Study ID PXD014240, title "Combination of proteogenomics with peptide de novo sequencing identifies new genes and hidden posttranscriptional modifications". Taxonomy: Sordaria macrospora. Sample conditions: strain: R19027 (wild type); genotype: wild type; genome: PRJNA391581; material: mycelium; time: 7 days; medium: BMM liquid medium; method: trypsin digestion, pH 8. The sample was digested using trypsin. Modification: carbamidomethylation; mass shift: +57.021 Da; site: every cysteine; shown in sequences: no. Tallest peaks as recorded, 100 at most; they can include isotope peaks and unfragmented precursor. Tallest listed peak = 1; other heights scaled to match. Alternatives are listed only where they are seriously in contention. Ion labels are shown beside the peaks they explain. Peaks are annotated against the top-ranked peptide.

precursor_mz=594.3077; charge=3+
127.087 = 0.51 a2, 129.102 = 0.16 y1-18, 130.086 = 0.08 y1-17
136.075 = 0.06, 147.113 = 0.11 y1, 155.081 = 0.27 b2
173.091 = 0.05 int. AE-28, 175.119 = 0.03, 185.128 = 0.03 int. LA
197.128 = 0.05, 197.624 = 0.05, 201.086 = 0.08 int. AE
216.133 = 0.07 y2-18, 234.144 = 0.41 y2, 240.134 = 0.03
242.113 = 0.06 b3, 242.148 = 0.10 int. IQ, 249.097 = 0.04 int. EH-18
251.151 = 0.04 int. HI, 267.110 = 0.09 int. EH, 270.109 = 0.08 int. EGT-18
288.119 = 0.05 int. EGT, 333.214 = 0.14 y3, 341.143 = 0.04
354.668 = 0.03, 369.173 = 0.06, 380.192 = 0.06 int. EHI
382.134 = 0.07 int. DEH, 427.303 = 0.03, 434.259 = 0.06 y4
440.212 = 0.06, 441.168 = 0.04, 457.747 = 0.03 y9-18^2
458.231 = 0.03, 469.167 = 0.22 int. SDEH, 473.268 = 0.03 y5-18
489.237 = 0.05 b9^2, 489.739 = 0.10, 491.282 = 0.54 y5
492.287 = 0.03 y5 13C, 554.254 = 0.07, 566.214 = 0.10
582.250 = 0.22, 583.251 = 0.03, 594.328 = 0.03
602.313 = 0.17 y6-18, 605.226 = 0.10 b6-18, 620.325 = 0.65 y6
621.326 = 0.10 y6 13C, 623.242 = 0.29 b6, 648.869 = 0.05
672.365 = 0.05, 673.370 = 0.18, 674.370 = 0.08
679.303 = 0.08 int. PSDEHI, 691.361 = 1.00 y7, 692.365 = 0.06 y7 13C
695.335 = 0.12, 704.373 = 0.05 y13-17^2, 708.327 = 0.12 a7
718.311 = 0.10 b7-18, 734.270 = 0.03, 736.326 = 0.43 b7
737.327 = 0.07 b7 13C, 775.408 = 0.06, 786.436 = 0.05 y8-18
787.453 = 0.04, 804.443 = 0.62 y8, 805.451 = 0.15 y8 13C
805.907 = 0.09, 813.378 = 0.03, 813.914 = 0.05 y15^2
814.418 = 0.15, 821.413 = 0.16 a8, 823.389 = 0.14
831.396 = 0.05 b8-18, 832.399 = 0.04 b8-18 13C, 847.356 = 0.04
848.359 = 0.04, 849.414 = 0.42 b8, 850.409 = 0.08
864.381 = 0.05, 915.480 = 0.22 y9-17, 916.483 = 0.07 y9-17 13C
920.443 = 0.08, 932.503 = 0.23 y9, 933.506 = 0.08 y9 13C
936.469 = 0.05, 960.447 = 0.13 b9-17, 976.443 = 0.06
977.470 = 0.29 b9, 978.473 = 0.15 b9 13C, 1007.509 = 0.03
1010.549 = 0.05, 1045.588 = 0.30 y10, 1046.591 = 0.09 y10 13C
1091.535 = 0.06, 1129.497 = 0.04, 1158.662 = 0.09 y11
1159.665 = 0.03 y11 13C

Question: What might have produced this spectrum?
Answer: GPSDEHIIQLAEGTVSK, confident

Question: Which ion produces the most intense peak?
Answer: m/z 691.361 is due to y7, that is, the last 7 residues (AEGTVSK), charge 1+.

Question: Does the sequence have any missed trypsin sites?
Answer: No.

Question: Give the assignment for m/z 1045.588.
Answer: That's y10 at m/z 1045.588, in other words the last 10 residues (IQLAEGTVSK), charge 1+.